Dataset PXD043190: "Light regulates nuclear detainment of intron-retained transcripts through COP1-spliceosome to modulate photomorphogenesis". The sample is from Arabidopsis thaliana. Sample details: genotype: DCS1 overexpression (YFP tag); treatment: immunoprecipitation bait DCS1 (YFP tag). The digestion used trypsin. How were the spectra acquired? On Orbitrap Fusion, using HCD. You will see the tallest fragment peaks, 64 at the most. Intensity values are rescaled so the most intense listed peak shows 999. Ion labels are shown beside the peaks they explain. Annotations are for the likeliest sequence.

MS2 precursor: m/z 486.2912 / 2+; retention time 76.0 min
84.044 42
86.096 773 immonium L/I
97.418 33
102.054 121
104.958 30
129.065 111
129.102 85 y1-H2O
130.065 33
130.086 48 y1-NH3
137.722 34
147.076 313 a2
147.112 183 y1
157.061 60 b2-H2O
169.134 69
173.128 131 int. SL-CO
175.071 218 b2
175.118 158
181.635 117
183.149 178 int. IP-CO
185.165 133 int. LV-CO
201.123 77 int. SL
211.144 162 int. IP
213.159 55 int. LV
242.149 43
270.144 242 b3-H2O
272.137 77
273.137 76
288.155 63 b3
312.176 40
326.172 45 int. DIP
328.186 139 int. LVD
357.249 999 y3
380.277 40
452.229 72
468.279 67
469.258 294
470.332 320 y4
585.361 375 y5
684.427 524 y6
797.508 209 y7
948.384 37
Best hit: SSLVDIPLK 0.99
Modifications: none | Calculated monoisotopic mass: 970.5699 Da | Share of listed intensity explained: 78% | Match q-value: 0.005 | Specificity: one end was not made by the enzyme